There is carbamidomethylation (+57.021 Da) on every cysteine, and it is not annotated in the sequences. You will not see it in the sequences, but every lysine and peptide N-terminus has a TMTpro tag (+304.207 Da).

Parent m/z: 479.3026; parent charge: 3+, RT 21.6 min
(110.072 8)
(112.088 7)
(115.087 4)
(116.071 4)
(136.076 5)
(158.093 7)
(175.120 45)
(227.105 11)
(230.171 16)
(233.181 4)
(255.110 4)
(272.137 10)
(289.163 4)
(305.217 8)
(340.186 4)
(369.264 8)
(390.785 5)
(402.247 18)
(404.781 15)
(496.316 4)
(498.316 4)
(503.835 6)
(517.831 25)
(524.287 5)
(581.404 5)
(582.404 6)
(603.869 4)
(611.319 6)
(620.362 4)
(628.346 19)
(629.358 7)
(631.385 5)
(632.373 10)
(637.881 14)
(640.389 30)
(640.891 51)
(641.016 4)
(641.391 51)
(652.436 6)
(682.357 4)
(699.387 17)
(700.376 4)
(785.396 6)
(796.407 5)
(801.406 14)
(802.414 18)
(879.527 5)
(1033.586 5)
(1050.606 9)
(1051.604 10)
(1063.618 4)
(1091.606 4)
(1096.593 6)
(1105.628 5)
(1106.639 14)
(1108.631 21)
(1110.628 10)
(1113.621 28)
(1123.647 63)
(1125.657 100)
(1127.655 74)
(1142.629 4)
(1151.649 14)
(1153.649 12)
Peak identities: y1 (175.120); y2 (289.163); y3 (402.247); y5 (628.346); y6 (699.387); b1++ (369.264); b2++ (404.781); b4++ (517.831); y1-NH3 (158.093); y2-NH3 (272.137); y5-NH3 (611.319); y6-NH3 (682.357); PEI internal (340.186); R-NH3 immonium (112.088); tag ion (305.217)
Leading candidate: KAPEINR
Reliability: 99%
Mods: only the fixed ones
Molecular formula: C51[13C]14H112N14[15N]4O17
Monoisotopic mass: 1434.8804 Da
Mass error: +3.9 ppm
Explained intensity: 22%
Bond coverage: 5 of 6
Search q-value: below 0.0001
Protein match: Leucine carboxyl methyltransferase 1 (Lcmt1, A2RTH5)
Position in protein: 60-66
Residues whose order the peaks leave open: P3-E4

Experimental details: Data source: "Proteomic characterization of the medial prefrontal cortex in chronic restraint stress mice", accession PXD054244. Sample source (organism): Mus musculus. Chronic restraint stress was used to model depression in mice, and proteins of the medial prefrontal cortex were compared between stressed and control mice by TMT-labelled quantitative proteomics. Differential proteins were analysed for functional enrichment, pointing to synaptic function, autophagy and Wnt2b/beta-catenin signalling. Proteolysis was carried out with trypsin. The spectra were recorded on Orbitrap Fusion Lumos.